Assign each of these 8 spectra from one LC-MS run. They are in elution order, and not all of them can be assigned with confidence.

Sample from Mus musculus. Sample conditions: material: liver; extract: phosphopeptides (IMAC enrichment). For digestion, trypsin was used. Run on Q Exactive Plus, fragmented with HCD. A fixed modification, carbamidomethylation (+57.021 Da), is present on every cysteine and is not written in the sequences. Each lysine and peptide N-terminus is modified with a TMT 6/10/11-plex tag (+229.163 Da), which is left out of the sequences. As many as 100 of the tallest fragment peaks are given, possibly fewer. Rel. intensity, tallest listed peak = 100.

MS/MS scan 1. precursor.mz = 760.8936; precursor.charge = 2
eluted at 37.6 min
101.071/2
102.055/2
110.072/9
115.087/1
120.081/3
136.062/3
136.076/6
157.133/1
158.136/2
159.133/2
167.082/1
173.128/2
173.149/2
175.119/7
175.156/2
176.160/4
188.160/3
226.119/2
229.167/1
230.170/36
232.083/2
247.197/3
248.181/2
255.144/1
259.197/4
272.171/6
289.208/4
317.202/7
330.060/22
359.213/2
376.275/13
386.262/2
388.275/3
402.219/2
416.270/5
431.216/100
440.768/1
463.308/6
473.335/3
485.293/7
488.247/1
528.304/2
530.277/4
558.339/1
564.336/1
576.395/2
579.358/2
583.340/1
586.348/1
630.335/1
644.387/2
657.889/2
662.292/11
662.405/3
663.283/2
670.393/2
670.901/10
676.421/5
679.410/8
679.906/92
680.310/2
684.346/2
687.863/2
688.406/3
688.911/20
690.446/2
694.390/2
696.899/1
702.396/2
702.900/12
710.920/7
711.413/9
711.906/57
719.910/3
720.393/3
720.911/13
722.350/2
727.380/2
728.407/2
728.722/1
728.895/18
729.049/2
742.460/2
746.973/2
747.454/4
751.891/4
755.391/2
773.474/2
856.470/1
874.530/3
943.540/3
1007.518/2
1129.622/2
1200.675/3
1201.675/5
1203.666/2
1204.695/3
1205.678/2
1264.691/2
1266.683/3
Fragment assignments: y1 (376.275) | y2 (463.308) | y3 (576.395) | b1 (317.202) | b2 (416.270) | y5-CH4SO (773.474) | b3-H3PO4 (485.293) | a1 (289.208) | a2 (388.275) | precursor-H3PO4^2+ (711.906) | precursor-CH4SO^2+ (728.895) | precursor-H2O^2+ (751.891) | whole tag (230.170)
Candidate peptides: {"SVS(+79.97)TM(+15.99)NLSK": "strong, 90%", "SVST(+79.97)M(+15.99)NLSK": "very weak, 10%"}
Mods: phosphorylation on S3 and oxidation on M5 | Calculated monoisotopic mass: 1519.7723 Da | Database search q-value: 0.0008

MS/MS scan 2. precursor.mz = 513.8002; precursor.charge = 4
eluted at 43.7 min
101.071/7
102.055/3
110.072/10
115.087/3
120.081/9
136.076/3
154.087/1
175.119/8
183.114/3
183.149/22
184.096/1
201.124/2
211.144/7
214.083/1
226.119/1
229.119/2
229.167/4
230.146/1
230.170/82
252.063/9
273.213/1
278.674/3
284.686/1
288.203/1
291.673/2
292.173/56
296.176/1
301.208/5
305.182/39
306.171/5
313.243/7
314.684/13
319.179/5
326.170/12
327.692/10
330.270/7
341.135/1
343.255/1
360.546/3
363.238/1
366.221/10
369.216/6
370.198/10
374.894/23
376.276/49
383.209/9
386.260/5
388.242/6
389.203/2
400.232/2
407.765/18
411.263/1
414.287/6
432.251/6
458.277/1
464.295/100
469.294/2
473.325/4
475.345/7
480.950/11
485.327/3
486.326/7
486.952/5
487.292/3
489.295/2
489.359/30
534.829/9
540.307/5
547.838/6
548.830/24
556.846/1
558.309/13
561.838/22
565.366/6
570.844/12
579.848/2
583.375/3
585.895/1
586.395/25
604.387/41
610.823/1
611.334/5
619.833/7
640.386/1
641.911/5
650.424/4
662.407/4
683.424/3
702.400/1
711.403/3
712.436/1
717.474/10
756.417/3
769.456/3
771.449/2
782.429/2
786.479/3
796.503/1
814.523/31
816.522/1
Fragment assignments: y1 (376.276) | y2 (489.359) | y3 (604.387) | y4 (717.474) | y5 (814.523) | y5^2+ (407.765) | y6^2+ (586.395) | y7^2+ (650.424) | b1 (301.208) | b2 (388.242) | b3 (489.295) | b7^2+ (619.833) | y7-NH3^2+ (641.911) | b4-H3PO4 (558.309) | b7-H3PO4^2+ (570.844) | b7-H2O^2+ (610.823) | a1 (273.213) | internal PLD (326.170) | internal PQK (583.375) | Imm-Q (101.071) | whole tag (230.170)
Candidate peptides: {"ASTS(+79.97)PQKPLDLK": "strong, 95%"}
Mods: phosphorylation on S4 | Calculated monoisotopic mass: 2051.1636 Da | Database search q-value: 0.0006

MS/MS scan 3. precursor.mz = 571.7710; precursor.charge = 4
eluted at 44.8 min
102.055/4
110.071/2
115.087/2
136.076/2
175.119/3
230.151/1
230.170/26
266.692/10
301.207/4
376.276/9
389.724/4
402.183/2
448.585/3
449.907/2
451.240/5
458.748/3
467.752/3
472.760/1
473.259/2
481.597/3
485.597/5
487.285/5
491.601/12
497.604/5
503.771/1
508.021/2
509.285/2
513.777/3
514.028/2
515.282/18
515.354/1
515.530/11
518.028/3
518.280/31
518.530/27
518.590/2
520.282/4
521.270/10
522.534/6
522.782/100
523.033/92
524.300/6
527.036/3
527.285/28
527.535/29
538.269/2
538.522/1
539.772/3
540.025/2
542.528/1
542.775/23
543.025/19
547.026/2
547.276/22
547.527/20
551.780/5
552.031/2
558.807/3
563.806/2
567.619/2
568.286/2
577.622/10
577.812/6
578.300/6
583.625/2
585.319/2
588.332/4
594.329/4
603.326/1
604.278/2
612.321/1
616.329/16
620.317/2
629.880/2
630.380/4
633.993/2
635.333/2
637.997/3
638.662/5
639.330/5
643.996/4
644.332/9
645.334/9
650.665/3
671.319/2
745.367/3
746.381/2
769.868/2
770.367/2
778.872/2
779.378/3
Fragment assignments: y1 (376.276) | y2^2+ (266.692) | y4^2+ (389.724) | b1 (301.207) | b2 (487.285) | b3 (616.329) | b4 (745.367) | b5^2+ (451.240) | y2-NH3 (515.354) | y3-NH3 (630.380) | y6-H3PO4^2+ (467.752) | y7-H3PO4^2+ (524.300) | b7-H3PO4^2+ (521.270) | b8-H3PO4^2+ (577.812) | a3 (588.332) | precursor-H3PO4^4+ (547.276) | Imm-E (102.055) | whole tag (230.170) | precursor-H3PO4^4+ isotope (547.527)
Candidate peptides: {"AWEERAS(+79.97)LSS(+79.97)MDRK": "weak, 50%", "AWEERAS(+79.97)LS(+79.97)SMDRK": "weak, 50%"}

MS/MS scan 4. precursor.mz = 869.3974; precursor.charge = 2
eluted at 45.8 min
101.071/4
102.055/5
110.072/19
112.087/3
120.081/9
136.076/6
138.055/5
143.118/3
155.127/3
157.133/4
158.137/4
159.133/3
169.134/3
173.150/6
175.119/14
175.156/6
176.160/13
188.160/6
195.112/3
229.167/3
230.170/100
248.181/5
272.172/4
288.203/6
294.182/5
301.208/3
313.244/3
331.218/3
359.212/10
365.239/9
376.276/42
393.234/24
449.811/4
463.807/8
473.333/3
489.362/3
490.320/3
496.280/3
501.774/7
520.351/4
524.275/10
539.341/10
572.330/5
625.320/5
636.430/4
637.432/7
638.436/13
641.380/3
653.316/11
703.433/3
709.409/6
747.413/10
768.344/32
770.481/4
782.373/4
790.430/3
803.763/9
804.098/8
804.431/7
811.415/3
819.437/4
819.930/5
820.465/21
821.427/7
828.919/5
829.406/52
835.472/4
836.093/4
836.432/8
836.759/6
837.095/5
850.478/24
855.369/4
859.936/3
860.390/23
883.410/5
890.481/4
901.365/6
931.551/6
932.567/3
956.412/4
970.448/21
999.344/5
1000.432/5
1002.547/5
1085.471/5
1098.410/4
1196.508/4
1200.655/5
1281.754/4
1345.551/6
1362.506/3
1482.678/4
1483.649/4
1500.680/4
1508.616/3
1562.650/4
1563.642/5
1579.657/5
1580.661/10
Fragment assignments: y1 (376.276) | y2 (539.341) | y3 (782.373) | y4 (883.410) | y5 (970.448) | y6 (1085.471) | y8 (1345.551) | b1 (393.234) | b2 (524.275) | b3 (653.316) | b4 (768.344) | b5 (855.369) | b6 (956.412) | b8 (1362.506) | y7-H2O (1196.508) | a1 (365.239) | a2 (496.280) | a3 (625.320) | precursor-H2O^2+ (860.390) | Imm-E (102.055) | Imm-Y (136.076) | whole tag (230.170)
Candidate peptides: {"YMEDSTY(+79.97)YK": "strong, 95%"}
Mods: phosphorylation on Y7 | Calculated monoisotopic mass: 1736.7774 Da | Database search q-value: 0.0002

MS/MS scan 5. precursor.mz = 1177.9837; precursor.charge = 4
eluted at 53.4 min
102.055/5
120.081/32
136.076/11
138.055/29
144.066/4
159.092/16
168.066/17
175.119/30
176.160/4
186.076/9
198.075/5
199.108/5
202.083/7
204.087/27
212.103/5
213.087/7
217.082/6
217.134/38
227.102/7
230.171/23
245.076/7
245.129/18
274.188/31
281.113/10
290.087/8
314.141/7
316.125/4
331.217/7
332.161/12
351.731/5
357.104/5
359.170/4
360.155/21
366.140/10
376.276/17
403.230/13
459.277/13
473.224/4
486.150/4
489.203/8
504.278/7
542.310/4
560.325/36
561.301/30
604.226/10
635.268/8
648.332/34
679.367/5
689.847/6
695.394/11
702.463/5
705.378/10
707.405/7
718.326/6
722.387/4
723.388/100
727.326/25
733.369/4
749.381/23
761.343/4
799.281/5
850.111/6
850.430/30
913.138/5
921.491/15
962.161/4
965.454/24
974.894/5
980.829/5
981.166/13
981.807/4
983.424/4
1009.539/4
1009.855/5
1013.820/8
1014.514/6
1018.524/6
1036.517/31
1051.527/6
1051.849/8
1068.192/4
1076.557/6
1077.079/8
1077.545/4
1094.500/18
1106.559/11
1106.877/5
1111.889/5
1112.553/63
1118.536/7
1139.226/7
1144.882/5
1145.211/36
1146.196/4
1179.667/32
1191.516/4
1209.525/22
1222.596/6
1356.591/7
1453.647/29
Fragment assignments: y1 (175.119) | y2 (274.188) | y3 (403.230) | y4 (504.278) | y5 (561.301) | y6 (648.332) | y7 (749.381) | y8 (850.430) | y9 (965.454) | y10 (1094.500) | y11 (1209.525) | y12 (1356.591) | y13 (1453.647) | y13^2+ (727.326) | b1 (331.217) | b2 (459.277) | b3 (560.325) | b4 (723.388) | b6 (921.491) | b7 (1036.517) | b8 (1222.596) | y11-H2O (1191.516) | y13-H2O^2+ (718.326) | b3-H2O (542.310) | b4-H2O (705.378) | a4 (695.394) | internal PT (199.108) | internal SN (202.083) | internal NP (212.103) | internal TD (217.082) | internal PF-CO (217.134) | internal DE (245.076) | internal PF (245.129) | internal SNN (316.125) | internal PFS (332.161) | internal NPF (359.170) | internal PFD (360.155) | internal PFDE (489.203) | internal PFDED (604.226) | internal PFSSTD (635.268) | Imm-E (102.055) | Imm-F (120.081) | Imm-Y (136.076) | Imm-W (159.092) | whole tag (230.171)
Candidate peptides: {"TQTYPTDWS(+79.97)DDESNNPFSSTDANGDSNPFDEDTTSGTEVR": "moderate, 75%", "TQTYPTDWSDDES(+79.97)NNPFSSTDANGDSNPFDEDTTSGTEVR": "very weak, 15%"}

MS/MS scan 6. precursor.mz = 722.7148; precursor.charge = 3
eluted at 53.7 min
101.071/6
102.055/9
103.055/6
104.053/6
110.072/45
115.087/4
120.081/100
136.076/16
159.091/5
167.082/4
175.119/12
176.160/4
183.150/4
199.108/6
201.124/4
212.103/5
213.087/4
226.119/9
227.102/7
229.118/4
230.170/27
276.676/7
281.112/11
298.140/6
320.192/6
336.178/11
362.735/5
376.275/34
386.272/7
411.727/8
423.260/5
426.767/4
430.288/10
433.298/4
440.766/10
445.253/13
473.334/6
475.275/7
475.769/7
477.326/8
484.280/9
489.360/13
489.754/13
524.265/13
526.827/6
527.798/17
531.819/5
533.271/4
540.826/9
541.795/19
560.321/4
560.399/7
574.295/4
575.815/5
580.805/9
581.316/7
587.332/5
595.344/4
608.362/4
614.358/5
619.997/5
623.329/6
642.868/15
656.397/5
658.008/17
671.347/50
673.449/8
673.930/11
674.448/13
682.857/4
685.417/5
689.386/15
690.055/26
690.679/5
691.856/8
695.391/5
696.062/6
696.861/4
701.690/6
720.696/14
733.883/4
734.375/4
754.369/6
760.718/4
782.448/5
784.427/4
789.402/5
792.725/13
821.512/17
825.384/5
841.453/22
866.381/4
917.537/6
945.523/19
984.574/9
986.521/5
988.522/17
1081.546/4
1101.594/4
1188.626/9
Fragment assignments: y1 (175.119) | y5 (445.253) | y6 (574.295) | y7 (671.347) | y7^2+ (336.178) | y8 (784.427) | y9 (841.453) | y10 (988.522) | b1 (386.272) | b6^2+ (489.754) | b7^2+ (533.271) | b10^2+ (691.856) | b3-H3PO4^2+ (276.676) | b4-H3PO4^2+ (320.192) | b6-H3PO4^2+ (440.766) | b7-H3PO4^2+ (484.280) | b7-H2O^2+ (524.265) | b8-H3PO4^2+ (540.826) | b8-H2O^2+ (580.805) | b9-H3PO4^2+ (614.358) | b10-H3PO4^2+ (642.868) | b10-H2O^2+ (682.857) | precursor-H3PO4^3+ (690.055) | internal PEA (298.140) | Imm-Q (101.071) | Imm-E (102.055) | Imm-F (120.081) | whole tag (230.170)
Candidate peptides: {"RPS(+79.97)SLQSLFGLPEAAGAR": "moderate, 80%", "RPSS(+79.97)LQSLFGLPEAAGAR": "very weak, 20%"}

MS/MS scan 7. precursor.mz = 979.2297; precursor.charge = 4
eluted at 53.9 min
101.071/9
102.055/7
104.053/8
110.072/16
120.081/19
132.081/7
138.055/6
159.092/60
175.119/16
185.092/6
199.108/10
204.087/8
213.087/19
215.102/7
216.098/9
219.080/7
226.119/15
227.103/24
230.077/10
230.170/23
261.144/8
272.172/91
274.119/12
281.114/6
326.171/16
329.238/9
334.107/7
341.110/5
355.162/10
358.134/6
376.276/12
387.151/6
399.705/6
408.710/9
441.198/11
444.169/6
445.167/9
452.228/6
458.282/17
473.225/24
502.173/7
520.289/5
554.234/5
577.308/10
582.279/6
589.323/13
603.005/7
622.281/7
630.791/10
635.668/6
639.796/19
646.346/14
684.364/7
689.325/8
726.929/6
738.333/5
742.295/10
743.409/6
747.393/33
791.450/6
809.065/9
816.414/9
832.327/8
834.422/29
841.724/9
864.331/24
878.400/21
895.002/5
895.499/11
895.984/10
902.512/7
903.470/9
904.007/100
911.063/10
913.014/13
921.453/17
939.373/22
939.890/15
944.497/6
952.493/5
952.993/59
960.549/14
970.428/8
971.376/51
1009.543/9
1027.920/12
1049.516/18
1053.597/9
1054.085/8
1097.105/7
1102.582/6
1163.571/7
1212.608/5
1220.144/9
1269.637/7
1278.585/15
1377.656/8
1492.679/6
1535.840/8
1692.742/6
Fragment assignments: y1 (175.119) | y2 (272.172) | y14^2+ (952.993) | y14^3+ (635.668) | y15^2+ (1009.543) | y16^2+ (1102.582) | b1 (329.238) | b2 (458.282) | b3 (589.323) | b4 (646.346) | b5 (747.393) | b6 (834.422) | b7 (921.453) | b8 (1049.516) | b9 (1163.571) | b10 (1278.585) | b11 (1377.656) | b12 (1492.679) | y11-H3PO4^2+ (726.929) | y12-H3PO4^2+ (791.450) | y14-H3PO4^2+ (904.007) | y15-H3PO4^2+ (960.549) | y16-H3PO4^2+ (1053.597) | y17-H3PO4^2+ (1097.105) | y19-H3PO4^2+ (1220.144) | b6-H2O (816.414) | b14-H2O (1692.742) | internal DV (215.102) | internal SQ (216.098) | internal MS (219.080) | internal PQ (226.119) | internal ND (230.077) | internal SW (274.119) | internal DMS (334.107) | internal PQE (355.162) | internal QND (358.134) | internal SQND (445.167) | Imm-Q (101.071) | Imm-E (102.055) | Imm-M (104.053) | Imm-W (159.092) | whole tag (230.170)
Candidate peptides: {"VEMGTSSQNDVDMSWIPQETLNQINKAS(+79.97)PR": "strong, 90%", "VEMGTSSQNDVDMSWIPQET(+79.97)LNQINKASPR": "very weak, 5%"}
Mods: phosphorylation on S28 | Calculated monoisotopic mass: 3912.8793 Da

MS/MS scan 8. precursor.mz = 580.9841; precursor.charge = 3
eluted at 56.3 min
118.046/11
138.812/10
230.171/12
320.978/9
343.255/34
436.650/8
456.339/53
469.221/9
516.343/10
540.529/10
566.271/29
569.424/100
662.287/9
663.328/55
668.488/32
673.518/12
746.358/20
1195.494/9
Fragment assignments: y3 (469.221) | y4 (566.271) | y5 (663.328) | b1 (343.255) | b2 (456.339) | b3 (569.424) | b4 (668.488) | y6-H3PO4 (746.358) | whole tag (230.171)
Candidate peptides: {"ILIVTQT(+79.97)PPYMR": "strong, 95%"}
Mods: phosphorylation on T7 | Calculated monoisotopic mass: 1739.9248 Da